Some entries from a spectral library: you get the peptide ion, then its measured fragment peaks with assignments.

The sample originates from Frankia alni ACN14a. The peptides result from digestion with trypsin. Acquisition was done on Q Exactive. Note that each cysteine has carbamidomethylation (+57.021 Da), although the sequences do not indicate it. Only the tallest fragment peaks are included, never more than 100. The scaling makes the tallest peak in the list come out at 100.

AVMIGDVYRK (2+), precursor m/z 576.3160
84.045 5
84.081 6 immonium K-NH3
86.097 36 immonium L/I
102.056 9
104.053 53 immonium M
110.072 49
112.088 4 immonium R-NH3
115.087 7
120.081 5
129.066 4
129.103 11 y1-H2O
136.076 12 immonium Y
143.082 4
143.118 90 a2
147.113 6 y1
155.081 4
157.109 3
157.134 5
158.092 6
166.061 4
169.061 4
170.060 4
171.113 78 b2
173.092 6
173.129 5
175.119 29
183.149 3
185.128 4
186.087 6
201.087 5
201.123 6
203.122 2 int. VM-CO
216.098 4
217.137 50 int. MI-CO
223.155 5
231.118 4 int. VM
235.120 8
239.094 4
244.165 9
245.132 8 int. MI
249.098 5
251.150 5
257.131 29
267.110 8
269.127 4
278.114 4
299.062 4
302.153 39 b3
329.193 11
336.677 10
355.069 13
359.703 3
369.198 6 y6++
380.195 4
385.204 14
404.226 5
411.249 5
425.744 17 y7++
428.262 25
437.248 5
439.189 9
466.275 6 y3
467.188 19
468.749 4
491.264 23 y8++
501.275 5
512.322 11
527.737 4
540.800 4 y9++
552.273 8
565.347 26 y4
571.262 3
571.357 53
580.279 7
609.297 14
610.308 4
623.319 4
668.331 4
680.373 10 y5
681.360 4
684.451 10
685.445 5
712.403 4
719.395 5
720.372 4 y6-NH3
722.386 8
737.395 100 y6
745.383 5
746.386 5
776.383 8
802.360 7
807.438 4
808.448 4
821.508 3
838.441 4
850.480 48 y7
853.426 11
935.497 5
964.491 4 y8-NH3
981.519 42 y8
Chance of being right: 0.99

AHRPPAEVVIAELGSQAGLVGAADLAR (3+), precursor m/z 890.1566
185.129 5 int. IA
197.129 18
201.087 9 int. AE
209.104 7 b2
215.139 5
216.096 4 int. SQ
246.156 5 y2
310.214 5
314.171 12 int. IAE
358.214 15
359.240 25 y3
365.205 15 b3
380.197 4 b7++
429.733 29 b8++
457.241 5 y4-NH3
465.271 5
474.269 6 y4
479.267 59 b9++
535.809 52 b10++
541.311 8
545.306 11 y5
559.322 5
571.328 60 b11++
574.248 4
589.320 8
616.341 15 y6
621.854 5
635.849 67 b12++
637.318 6
642.001 5
646.833 8
662.331 4
673.363 88 y7
692.391 18 b13++
697.417 6
698.400 7
715.422 60
720.902 21 b14++
741.911 5
752.873 19
755.417 8
759.390 10 b7
763.926 4
764.420 9 b15++
772.435 58 y8
790.326 17
791.318 5
809.417 6
819.442 8 b16-H2O++
828.447 12 b16++
843.494 4
854.956 4 b17-H2O++
855.461 6 b17-NH3++
858.458 24 b8
863.967 25 b17++
872.465 4
884.474 5 p-NH3+++
885.519 17 y9
892.476 22 b18++
907.477 53
926.517 4
929.527 7 a9
935.023 5
940.509 4 b9-NH3
942.538 100 y10
949.019 13 b19++
957.528 45 b9
962.997 10
971.611 23
972.565 10
973.549 5
998.554 9 b20++
1013.576 67 y11
1042.620 7 a10
1070.612 27 b10
1085.624 5
1099.532 13
1113.634 4
1121.574 7
1124.611 9
1141.642 35 b11
1151.624 4
1177.626 6
1186.610 5
1210.615 6
1228.666 25 y13
1236.572 5
1242.693 5 a12
1267.671 6 y14-H2O
1268.670 7 y14-NH3
1270.691 31 b12
1273.626 11
1285.687 64 y14
1383.776 12 b13
1398.772 14 y15
1429.747 5
1440.791 9 b14
1509.811 6 b15-H2O
1527.825 12 b15
1598.846 8 y17
Chance of being right: 0.99